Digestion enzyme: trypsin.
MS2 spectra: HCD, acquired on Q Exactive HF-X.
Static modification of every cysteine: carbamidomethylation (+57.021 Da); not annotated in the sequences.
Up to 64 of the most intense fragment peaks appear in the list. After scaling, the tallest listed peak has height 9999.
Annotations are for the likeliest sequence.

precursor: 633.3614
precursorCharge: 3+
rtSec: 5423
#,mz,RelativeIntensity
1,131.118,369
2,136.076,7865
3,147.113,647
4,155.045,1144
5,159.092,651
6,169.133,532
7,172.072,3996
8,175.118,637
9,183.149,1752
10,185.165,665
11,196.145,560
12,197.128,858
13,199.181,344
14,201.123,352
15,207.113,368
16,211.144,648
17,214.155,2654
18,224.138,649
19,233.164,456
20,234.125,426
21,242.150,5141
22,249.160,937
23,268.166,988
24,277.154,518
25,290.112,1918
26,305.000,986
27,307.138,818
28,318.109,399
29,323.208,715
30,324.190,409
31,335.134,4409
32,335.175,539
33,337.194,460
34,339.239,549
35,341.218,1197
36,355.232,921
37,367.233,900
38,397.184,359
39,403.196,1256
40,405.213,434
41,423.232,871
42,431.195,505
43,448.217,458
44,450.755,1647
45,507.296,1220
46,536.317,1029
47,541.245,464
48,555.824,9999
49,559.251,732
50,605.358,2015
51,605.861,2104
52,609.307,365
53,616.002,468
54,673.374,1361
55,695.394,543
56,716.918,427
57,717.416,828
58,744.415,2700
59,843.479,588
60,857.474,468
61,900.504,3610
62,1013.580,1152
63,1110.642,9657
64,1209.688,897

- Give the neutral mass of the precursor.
  1897.062 Da [(m/z − 1.00728) × 3].

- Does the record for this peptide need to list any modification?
  Negative.

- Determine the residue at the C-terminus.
  Arginine, symbol R.

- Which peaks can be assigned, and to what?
  175.118 = y1 +R, 423.232 = y3 +TF, 536.317 = y4 +L, 673.374 = y5 +H, 337.194 = y5++, 744.415 = y6 +A, 843.479 = y7 +V, 900.504 = y8 +G, 450.755 = y8++, 1013.580 = y9 +L, 507.296 = y9++, 1110.642 = y10 +P, 555.824 = y10++, 1209.688 = y11 +V, 605.358 = y11++, 172.072 = b2 +GN, 335.134 = b3 +Y, 448.217 = b4 +L, 716.918 = y13-H2O++, 717.416 = y13-NH3++, 155.045 = b2-NH3, 318.109 = b3-NH3, 431.195 = b4-NH3, 559.251 = b5-NH3, 307.138 = a3, 169.133 = int(VP-CO), 183.149 = int(PL-CO), 197.128 = int(VP), 211.144 = int(PL), 214.155 = int(LQ-CO), 242.150 = int(LQ), 249.160 = int(YL-CO), 268.166 = int(PLG), 277.154 = int(YL), 341.218 = int(QIV), 355.232 = int(LQI), 367.233 = int(VPLG), 405.213 = int(YLQ), 136.076 = Imm-Y, 605.861 = y11++ 13C

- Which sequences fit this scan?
  GNYLQIVPLGVAHLTFR 99%

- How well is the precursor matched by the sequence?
  From the calculated m/z, 633.3597, an error of +2.6 ppm follows.

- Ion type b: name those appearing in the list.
  b2, b3 and b4.